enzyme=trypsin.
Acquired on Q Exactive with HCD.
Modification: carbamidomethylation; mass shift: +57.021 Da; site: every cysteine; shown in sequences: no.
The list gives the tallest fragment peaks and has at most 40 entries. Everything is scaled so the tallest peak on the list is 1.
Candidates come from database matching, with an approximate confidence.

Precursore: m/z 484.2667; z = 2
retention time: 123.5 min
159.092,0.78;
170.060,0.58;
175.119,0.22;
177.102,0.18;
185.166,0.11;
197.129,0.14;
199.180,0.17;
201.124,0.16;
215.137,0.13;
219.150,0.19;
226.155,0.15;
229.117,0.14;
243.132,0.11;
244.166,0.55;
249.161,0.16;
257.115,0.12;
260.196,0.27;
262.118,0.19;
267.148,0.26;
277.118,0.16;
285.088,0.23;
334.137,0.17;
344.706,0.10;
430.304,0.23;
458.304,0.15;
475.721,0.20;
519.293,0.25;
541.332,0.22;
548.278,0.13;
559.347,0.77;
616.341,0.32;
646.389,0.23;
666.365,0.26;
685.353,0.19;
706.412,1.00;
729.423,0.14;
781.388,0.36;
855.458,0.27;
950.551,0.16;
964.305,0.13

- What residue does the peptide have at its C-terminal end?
  Lysine, symbol K.

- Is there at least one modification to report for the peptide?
  No modifications to list.

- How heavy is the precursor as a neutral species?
  A neutral mass of 966.519 Da follows from (m/z − 1.00728) × 2.

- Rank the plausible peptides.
  GGFFEGILK - confident, 99%

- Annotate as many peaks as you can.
  y6: 706.412
y5: 559.347
y2: 260.196
y4: 430.304
y5-H2O: 541.332
b3: 262.118
internal FEG: 334.137
y6-H2O^2: 344.706